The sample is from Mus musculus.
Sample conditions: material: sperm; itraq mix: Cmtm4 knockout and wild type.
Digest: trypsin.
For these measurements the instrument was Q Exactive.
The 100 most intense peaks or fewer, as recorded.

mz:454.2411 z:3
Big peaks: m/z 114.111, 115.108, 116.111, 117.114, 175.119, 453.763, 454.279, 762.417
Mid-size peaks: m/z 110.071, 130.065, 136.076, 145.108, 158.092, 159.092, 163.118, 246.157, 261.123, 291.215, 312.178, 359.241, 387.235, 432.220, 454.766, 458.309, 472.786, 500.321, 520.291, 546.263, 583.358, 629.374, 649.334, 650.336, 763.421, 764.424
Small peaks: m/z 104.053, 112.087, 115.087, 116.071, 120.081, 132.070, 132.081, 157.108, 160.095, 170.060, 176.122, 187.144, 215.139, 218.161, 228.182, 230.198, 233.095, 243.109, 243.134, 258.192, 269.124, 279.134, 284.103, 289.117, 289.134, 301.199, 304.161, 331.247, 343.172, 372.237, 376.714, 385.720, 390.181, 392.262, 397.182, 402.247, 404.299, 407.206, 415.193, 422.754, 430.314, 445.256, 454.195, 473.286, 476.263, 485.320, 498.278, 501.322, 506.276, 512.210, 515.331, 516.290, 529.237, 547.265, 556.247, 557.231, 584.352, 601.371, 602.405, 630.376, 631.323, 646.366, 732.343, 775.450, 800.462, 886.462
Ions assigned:
175.119  y1
304.161  y2
432.220  y3
546.263  y4
732.343  y5
246.157  b1
359.241  b2
458.309  b3
515.331  b4
629.374  b5
157.108  y1-H2O
158.092  y1-NH3
415.193  y3-NH3
529.237  y4-NH3
218.161  a1
331.247  a2
430.314  a3
112.087  imm. R-NH3
159.092  imm. W
145.108  tag ion
114.111  reporter
115.108  reporter
116.111  reporter
117.114  reporter
160.095  imm. W 13C
176.122  y1 13C
547.265  y4 13C
630.376  b5 13C
Putative peptide: [iTRAQ4plex]-TLVGNWNQER
Estimated confidence: 0.99
Formula: C56[13C]3H93N18[15N]O18 | Backbone bonds with an ion: 9 of 9 | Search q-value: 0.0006 | Species: Mus musculus